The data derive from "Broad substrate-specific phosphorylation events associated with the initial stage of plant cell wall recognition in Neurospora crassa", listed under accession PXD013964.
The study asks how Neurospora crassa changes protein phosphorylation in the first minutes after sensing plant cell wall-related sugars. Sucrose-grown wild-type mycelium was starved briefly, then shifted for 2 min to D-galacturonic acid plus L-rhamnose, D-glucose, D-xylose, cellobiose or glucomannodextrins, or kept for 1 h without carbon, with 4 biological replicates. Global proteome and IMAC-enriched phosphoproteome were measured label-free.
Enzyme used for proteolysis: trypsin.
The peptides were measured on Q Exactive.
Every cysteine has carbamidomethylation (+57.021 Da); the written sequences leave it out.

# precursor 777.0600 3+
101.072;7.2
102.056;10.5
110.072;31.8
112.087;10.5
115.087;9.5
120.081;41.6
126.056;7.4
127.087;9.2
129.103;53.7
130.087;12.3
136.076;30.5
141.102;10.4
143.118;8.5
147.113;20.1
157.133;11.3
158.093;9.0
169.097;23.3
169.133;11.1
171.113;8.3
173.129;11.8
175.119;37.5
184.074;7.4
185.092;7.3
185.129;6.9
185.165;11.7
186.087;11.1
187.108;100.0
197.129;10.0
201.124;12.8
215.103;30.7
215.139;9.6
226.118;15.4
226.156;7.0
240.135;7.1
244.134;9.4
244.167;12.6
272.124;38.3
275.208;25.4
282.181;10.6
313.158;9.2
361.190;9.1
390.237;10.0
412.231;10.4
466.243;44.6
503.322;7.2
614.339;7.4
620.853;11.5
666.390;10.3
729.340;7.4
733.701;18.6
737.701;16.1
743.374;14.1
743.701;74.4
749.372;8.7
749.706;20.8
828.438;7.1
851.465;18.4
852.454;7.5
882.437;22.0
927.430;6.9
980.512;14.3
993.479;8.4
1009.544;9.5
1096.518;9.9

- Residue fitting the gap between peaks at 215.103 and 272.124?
  The observed gap, 57.021, agrees with the residue mass of glycine (G), 57.021.

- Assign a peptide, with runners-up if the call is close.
  DVGLGFRT(+79.97)PAAAIEGQYIDKK
Estimated confidence: 99%

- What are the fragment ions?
  101.072 = Imm-Q, 102.056 = Imm-E, 112.087 = Imm-R-NH3, 120.081 = Imm-F, 129.103 = y1-H2O, 130.087 = y1-NH3, 136.076 = Imm-Y, 147.113 = y1, 187.108 = a2, 215.103 = b2, 240.135 = int. PAA, 244.134 = a3, 272.124 = b3, 275.208 = y2, 390.237 = y3, 503.322 = y4, 666.390 = y5, 828.438 = b8-H3PO4, 851.465 = y7, 980.512 = y8